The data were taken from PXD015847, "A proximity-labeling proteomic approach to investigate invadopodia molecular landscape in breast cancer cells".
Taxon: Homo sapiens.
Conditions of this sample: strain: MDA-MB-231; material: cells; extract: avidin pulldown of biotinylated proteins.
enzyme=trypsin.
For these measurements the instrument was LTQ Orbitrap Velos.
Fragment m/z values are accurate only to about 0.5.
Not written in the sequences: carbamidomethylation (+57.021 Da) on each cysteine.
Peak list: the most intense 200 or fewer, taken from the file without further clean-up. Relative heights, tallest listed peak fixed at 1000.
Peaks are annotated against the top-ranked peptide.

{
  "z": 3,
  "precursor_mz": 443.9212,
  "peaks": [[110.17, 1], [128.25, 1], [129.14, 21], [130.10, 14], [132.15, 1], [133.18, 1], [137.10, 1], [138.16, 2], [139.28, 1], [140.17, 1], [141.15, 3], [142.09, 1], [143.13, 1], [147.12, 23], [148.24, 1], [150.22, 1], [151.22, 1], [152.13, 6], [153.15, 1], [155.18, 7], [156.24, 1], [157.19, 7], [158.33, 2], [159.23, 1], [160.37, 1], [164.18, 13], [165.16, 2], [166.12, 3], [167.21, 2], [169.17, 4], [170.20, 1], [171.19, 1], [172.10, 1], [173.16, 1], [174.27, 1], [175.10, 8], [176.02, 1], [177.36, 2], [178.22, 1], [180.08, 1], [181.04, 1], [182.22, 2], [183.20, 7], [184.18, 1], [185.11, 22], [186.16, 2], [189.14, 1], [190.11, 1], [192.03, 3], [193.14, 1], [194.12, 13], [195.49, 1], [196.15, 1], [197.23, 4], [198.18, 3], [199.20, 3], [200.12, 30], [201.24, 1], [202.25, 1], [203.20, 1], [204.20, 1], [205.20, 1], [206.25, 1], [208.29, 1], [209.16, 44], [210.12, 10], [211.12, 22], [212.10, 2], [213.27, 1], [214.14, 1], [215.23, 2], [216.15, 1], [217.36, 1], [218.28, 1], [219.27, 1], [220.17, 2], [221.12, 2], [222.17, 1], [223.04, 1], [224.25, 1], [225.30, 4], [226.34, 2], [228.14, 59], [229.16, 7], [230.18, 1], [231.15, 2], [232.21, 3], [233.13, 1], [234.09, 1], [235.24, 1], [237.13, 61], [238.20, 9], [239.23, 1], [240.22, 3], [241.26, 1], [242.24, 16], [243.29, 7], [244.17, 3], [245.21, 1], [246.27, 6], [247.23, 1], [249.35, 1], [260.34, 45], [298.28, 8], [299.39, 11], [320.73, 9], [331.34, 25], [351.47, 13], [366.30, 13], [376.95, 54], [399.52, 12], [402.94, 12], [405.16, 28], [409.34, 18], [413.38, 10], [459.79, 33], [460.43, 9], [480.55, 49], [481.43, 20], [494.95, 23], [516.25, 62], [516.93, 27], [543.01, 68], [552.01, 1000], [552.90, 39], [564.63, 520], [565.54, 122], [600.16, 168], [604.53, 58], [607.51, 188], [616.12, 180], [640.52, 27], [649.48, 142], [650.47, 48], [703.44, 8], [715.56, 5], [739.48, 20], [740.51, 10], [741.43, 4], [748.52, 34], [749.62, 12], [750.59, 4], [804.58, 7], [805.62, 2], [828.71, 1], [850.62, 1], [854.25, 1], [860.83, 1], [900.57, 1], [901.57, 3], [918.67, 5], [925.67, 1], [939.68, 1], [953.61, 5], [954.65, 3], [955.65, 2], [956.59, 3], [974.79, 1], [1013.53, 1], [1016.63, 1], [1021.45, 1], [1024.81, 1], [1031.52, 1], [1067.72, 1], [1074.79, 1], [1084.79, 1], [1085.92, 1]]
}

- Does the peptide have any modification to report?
  No, nothing to report.

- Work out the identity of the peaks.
  147.12 y1 +K, 604.53 y5, 459.79 y8^2 +NTV, 516.25 y9^2 +L, 552.01 y10^2 +A, 616.12 y11^2 +Q, 228.14 b2 +VQ, 129.14 y1-H2O, 543.01 y10-H2O^2, 211.12 b2-NH3, 200.12 a2

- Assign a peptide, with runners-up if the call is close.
  VQALNTVNQSKK
Confidence in the match: almost certain, 99%
Close rivals: -

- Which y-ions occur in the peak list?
  y1, y5, y8, y9, y10 and y11.

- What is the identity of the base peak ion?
  That peak, m/z 552.01, is y10^2: the last 10 residues (ALNTVNQSKK), charge 2+.

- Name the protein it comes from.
  SH3 and PX domain-containing protein 2A (SH3PXD2A, Q5TCZ1), residues 933 to 944.

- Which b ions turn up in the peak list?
  b2.